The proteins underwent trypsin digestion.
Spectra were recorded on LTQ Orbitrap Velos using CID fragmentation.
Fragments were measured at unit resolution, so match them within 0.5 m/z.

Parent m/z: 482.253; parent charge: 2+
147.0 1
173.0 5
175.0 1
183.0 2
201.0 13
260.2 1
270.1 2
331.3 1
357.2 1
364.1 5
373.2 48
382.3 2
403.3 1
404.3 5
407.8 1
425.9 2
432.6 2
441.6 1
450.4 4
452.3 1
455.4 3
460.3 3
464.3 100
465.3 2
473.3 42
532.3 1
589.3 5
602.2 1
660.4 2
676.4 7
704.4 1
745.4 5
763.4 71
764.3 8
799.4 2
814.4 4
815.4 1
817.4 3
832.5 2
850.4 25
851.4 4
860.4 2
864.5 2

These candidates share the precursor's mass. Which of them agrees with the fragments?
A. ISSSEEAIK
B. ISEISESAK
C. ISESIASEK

A: ISSSEEAIK. Matching the b and y ions to the spectrum gives 13 for A, 7 for B and 7 for C.

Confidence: 99%
Peak identities:
* 331.3 = y3
* 460.3 = y4
* 589.3 = y5
* 676.4 = y6
* 763.4 = y7
* 382.3 = y7 2+
* 850.4 = y8
* 425.9 = y8 2+
* 201.0 = b2
* 817.4 = b8
* 745.4 = y7-H2O
* 373.2 = y7-H2O 2+
* 832.5 = y8-H2O
* 173.0 = a2
* 473.3 = prec-H2O 2+
* 764.3 = y7 13C
* 851.4 = y8 13C